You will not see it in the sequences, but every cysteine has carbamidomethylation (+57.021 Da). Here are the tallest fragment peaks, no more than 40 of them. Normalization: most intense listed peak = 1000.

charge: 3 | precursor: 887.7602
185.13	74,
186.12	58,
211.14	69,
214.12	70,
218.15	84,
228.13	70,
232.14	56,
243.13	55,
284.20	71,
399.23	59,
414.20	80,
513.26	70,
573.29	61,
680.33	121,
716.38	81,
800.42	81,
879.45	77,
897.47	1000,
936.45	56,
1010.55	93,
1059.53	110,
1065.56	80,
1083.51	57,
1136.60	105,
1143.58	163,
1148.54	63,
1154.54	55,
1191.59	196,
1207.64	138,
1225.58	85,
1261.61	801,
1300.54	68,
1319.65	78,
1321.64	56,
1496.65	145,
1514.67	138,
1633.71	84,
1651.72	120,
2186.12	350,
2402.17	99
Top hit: GCGPEGDHVYLDLTHLPPEQLDAK 90%
Modifications: only the fixed ones
Chemical formula: C116H177N31O39S
Intensity explained: 37%
Bonds covered: 6 of 23
From protein: Succinate dehydrogenase flavoprotein subunit (sdhA2, A0ABY3Z053)
Organism: Streptomyces rimosus
What each peak is:
218.15: y2
680.33: int. PPEQLD
800.42: y7
879.45: y8-H2O
897.47: y8
1010.55: y9
1300.54: b12
1496.65: b14-H2O
1514.67: b14
1633.71: b15-H2O
1651.72: b15

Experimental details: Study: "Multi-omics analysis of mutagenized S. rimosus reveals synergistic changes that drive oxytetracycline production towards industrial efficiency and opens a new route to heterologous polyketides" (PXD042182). Sample origin: Streptomyces rimosus subsp. rimosus. The sample: material: cells. Proteins were subjected to digestion with trypsin. Note that the instrument was Q Exactive HF. Processing: isotope clusters collapsed and converted to charge 1; other peaks left as measured.